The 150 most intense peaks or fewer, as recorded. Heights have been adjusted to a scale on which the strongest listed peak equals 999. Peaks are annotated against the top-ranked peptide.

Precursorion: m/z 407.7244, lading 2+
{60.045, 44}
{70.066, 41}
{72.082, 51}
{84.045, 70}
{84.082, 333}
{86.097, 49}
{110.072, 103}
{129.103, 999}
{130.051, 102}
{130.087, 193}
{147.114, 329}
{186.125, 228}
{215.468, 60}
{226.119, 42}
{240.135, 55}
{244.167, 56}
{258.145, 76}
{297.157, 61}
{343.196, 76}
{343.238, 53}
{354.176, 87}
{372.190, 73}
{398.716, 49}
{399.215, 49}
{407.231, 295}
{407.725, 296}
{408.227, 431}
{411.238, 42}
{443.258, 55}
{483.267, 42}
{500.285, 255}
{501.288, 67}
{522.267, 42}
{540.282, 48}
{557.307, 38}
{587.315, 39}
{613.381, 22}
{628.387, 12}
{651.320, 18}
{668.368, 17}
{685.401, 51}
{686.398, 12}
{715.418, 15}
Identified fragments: immonium S (60.045), immonium P (70.066), immonium Q-NH3 (84.045), immonium K-NH3 (84.082), y1-H2O (129.103), b1 (130.051), y1-NH3 (130.087), y1 (147.114), b5-H2O++ (226.119), y2-NH3 (258.145), b3-H2O (297.157), b4-H2O (354.176), b4 (372.190), parent-H2O++ (398.716), parent-H2O++ iso1 (399.215), parent++ (407.725), y5 (500.285), y5 iso1 (501.288), b6-H2O (522.267), b6 (540.282), y6 (628.387), b7-NH3 (651.320), y7 (685.401), y7 iso1 (686.398)
Match: (ac)-SGKGPAQK
Estimated confidence: 0.99
Other possibilities: none
Formula: C34H59N11O12
Precursor error: -0.3 ppm
Explained intensity: 66%
Bond coverage: 6 of 7
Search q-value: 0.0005
From protein: Histone H2B (PF3D7_0714000, Q8IBV7)

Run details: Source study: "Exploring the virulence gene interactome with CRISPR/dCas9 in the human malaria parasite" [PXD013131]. The sample was prepared from Plasmodium falciparum 3D7. The sample: strain: 3D7. The proteins underwent trypsin digestion. Setup: Q Exactive HF-X, HCD.